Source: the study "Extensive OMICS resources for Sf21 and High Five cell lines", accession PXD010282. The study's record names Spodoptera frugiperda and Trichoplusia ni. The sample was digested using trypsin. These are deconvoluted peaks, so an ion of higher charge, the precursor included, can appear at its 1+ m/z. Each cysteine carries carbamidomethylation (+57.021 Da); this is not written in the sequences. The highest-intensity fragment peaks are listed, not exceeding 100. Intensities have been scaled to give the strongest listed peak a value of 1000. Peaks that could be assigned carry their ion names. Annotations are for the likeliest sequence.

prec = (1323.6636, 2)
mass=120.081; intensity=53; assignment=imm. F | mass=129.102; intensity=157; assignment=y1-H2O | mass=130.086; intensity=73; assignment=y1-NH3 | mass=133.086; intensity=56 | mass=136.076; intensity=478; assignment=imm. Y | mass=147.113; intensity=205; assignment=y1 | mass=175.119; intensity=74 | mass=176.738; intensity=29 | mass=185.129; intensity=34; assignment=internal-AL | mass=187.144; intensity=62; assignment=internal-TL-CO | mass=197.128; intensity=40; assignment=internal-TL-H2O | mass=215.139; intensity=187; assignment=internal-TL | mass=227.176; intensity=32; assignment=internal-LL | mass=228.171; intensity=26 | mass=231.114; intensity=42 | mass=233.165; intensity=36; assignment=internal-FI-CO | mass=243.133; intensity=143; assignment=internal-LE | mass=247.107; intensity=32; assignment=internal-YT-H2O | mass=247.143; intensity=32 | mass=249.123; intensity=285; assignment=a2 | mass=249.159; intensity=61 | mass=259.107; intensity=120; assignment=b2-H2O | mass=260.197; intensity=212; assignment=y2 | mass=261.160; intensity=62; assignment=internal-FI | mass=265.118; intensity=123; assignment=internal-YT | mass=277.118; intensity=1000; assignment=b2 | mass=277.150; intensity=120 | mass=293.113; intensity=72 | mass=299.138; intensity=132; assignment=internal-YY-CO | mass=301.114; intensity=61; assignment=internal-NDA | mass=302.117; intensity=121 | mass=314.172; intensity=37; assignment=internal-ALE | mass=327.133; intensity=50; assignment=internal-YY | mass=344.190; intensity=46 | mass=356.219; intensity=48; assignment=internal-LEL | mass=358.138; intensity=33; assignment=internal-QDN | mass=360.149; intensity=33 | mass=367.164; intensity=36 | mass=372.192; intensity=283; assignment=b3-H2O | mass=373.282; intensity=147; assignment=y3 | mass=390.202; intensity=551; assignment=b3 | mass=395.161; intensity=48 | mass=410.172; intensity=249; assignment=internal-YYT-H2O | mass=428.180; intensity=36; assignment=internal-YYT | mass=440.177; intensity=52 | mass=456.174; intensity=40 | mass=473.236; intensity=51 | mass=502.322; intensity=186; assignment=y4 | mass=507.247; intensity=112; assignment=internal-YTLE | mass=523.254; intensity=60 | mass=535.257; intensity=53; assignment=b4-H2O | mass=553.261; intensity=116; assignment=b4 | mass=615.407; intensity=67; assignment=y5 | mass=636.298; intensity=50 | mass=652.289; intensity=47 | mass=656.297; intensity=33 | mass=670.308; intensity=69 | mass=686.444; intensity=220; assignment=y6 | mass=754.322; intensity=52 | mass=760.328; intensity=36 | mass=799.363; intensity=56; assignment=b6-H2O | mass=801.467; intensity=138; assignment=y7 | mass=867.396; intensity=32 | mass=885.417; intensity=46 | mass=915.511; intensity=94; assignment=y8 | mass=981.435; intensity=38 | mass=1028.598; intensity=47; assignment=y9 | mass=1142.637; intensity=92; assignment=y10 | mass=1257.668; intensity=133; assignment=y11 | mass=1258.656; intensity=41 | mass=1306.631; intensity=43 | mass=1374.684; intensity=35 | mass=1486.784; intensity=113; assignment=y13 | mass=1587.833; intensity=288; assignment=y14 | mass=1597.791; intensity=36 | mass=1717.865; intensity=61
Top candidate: EFIYYTLETTQDNLNDALELLK
Assignment confidence: 99%
Modified residues: none
Molecular formula: C120H184N26O41
Mass error: +0.5 ppm
Intensity explained: 80%
Bonds covered: 16 of 21
Protein match: SFRICE_009010 (SFRICE_009010, A0A2H1W873)
Protein positions: 109-130
Species: Spodoptera frugiperda
Precursor neutral mass: 2645.313 Da
Residues the ladder does not order: E1-F2, Y5-E8, T10-Q11